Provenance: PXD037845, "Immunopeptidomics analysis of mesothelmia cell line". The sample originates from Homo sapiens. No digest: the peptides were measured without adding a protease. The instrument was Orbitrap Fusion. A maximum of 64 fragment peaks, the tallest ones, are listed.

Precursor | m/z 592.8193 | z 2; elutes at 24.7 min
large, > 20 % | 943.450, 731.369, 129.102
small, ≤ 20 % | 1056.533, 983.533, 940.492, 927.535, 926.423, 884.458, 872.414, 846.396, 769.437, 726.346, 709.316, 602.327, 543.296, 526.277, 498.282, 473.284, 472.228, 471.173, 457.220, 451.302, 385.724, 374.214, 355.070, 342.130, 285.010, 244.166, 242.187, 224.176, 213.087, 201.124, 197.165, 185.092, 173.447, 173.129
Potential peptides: {"KIPDEEVRQA": "confident, 99%"}
Formula: C50H85N15O18
Theoretical neutral mass: 1183.6197 Da
Precursor error: +3.7 ppm
Matched intensity: 69%
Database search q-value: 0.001
Source protein: Endophilin-A3 (SH3GL3, Q99963)
Protein positions: 177-186
Neutral mass: 1183.624 Da
Peak labels: 374.214 y3+; 473.284 y4+; 602.327 y5+; 731.369 y6+; 846.396 y7+; 943.450 y8+; 472.228 y8++; 1056.533 y9+; 242.187 b2+; 926.423 y8-NH3+; 224.176 b2-H2O+; 185.092 PD-CO internal; 213.087 PD internal; 342.130 PDE internal; 471.173 PDEE internal; 726.346 PDEEVR internal
Another precursor seems to contribute: VTVDPKYHPK/2 at m/z 592.33, with 201.124 b2+; 244.166 y2+; 769.437 y6+; 884.458 y7+; 940.492 b8+; 983.533 y8+